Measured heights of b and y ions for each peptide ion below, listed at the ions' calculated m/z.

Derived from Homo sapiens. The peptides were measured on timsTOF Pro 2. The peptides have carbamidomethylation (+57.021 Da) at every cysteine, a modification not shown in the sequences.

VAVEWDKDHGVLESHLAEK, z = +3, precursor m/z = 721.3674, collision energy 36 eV
1) 347.193 = 54% y3
2) 460.277 = 32% y4
3) 569.270 = 50% b10^2+
4) 585.303 = 100% b5
5) 610.325 = 100% y11^2+
6) 618.804 = 81% b11^2+
7) 684.367 = 44% y6
8) 700.330 = 52% b6
9) 731.886 = 60% y13^2+
10) 783.383 = 86% b14^2+
11) 813.410 = 38% y7
12) 882.439 = 50% y15^2+
13) 926.494 = 38% y8
14) 946.961 = 76% y16^2+
15) 996.495 = 65% y17^2+
16) 1008.495 = 56% b18^2+
17) 1025.563 = 65% y9
18) 1032.013 = 64% y18^2+
19) 1082.584 = 45% y10
20) 1219.643 = 14% y11
21) 1334.670 = 93% y12

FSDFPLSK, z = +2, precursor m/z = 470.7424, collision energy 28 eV
1) 350.135 = 42% b3
2) 444.282 = 10% y4
3) 591.350 = 100% y5
4) 706.377 = 62% y6
5) 793.409 = 49% y7
6) 794.372 = 39% b7

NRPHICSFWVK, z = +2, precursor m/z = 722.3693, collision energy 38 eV
1) 432.261 = 62% y3
2) 505.263 = 85% b4
3) 778.378 = 100% b6
4) 865.410 = 33% b7
5) 939.476 = 41% y7
6) 1012.478 = 28% b8
7) 1173.587 = 54% y9
8) 1198.557 = 66% b9
9) 1297.626 = 76% b10

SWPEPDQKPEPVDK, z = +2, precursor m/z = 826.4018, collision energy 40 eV
1) 371.171 = 96% b3
2) 458.261 = 61% y4
3) 500.214 = 39% b4
4) 684.356 = 73% y6
5) 812.451 = 38% y7
6) 940.510 = 77% y8
7) 1152.589 = 74% y10
8) 1281.632 = 38% y11
9) 1378.685 = 100% y12

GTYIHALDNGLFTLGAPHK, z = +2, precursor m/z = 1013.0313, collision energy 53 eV
1) 381.224 = 99% y3
2) 435.224 = 24% b4
3) 452.262 = 87% y4
4) 572.283 = 47% b5
5) 622.367 = 55% y6
6) 643.320 = 59% b6
7) 723.415 = 60% y7
8) 756.404 = 44% b7
9) 870.483 = 29% y8
10) 871.431 = 100% b8
11) 983.567 = 97% y9
12) 1042.495 = 41% b10
13) 1155.579 = 54% b11
14) 1269.659 = 59% y12
15) 1382.743 = 87% y13
16) 1403.695 = 83% b13
17) 1453.780 = 26% y14
18) 1516.779 = 26% b14

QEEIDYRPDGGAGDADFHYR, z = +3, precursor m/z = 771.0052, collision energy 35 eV
1) 258.108 = 28% b2
2) 338.182 = 62% y2
3) 387.151 = 37% b3
4) 404.690 = 67% y6^2+
5) 475.241 = 67% y3
6) 500.235 = 55% b4
7) 615.262 = 55% b5
8) 622.310 = 47% y4
9) 689.295 = 38% y13^2+
10) 808.374 = 32% y6
11) 848.877 = 45% y15^2+
12) 906.390 = 61% y16^2+
13) 923.401 = 38% y7
14) 962.932 = 100% y17^2+
15) 980.422 = 46% y8
16) 1027.454 = 48% y18^2+
17) 1051.459 = 67% y9
18) 1091.975 = 77% y19^2+
19) 1165.502 = 36% y11

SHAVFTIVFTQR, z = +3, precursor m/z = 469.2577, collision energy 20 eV
1) 378.706 = 100% b7^2+
2) 542.272 = 28% b5
3) 551.294 = 77% y4
4) 552.298 = 40% b10^2+
5) 643.320 = 47% b6
6) 650.362 = 69% y5
7) 756.404 = 71% b7